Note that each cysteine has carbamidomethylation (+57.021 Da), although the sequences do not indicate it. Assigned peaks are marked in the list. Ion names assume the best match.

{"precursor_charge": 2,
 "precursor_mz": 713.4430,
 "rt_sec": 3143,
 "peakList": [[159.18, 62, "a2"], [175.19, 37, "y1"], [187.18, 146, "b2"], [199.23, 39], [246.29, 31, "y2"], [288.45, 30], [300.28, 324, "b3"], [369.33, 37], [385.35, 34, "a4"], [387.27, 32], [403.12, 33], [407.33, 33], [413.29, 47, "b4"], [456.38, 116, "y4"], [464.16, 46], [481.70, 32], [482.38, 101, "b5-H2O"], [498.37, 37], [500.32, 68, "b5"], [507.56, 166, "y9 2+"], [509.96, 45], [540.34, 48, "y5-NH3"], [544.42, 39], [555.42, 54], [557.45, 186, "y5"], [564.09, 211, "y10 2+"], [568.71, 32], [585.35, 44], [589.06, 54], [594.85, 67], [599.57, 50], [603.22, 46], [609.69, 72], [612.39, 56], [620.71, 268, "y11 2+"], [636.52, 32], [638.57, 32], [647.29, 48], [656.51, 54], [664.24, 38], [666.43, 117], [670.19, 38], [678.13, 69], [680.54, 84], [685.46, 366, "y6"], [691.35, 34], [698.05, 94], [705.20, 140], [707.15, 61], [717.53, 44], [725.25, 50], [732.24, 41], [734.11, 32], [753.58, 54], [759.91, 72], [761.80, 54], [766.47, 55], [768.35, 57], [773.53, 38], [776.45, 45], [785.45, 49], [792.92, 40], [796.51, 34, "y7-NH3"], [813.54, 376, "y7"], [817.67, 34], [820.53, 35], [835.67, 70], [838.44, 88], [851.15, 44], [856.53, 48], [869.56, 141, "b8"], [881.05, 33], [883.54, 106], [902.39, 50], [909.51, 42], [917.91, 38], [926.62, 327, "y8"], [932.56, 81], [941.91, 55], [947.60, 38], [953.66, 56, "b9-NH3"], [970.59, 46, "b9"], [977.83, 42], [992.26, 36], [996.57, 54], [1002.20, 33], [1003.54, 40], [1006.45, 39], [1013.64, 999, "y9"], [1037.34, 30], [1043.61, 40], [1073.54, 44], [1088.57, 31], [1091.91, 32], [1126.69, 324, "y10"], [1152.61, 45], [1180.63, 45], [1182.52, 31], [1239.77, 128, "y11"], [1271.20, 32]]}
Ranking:
1) SVLISLKQTPLAR (secure, 99%)
Calculated monoisotopic mass: 1424.8715 Da
Error: -0.0 ppm
Explained intensity: 56%
Backbone bonds with an ion: 10 of 12
Protein: Clathrin light chain (CLTB, A0A6J0TED3)
Protein positions: 217-229
Species: Pogona vitticeps
Measured neutral mass: 1424.871 Da
Order taken from the database: S1-V2, P10-L11

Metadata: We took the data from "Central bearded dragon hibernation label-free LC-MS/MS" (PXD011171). The analysed material came from Pogona vitticeps. The study profiles transcriptome and proteome changes across the hibernation season in a reptile, the central bearded dragon. Brain, heart and skeletal muscle were taken from three male animals per time point; proteomics compared late hibernation with 2 months post-arousal using label-free quantification. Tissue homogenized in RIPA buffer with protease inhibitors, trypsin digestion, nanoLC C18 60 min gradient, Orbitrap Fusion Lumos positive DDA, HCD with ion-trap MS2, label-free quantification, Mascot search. Protein digestion was performed with trypsin. Acquisition was done on Orbitrap Fusion Lumos. The fragment scans are low resolution (about ±0.5 m/z).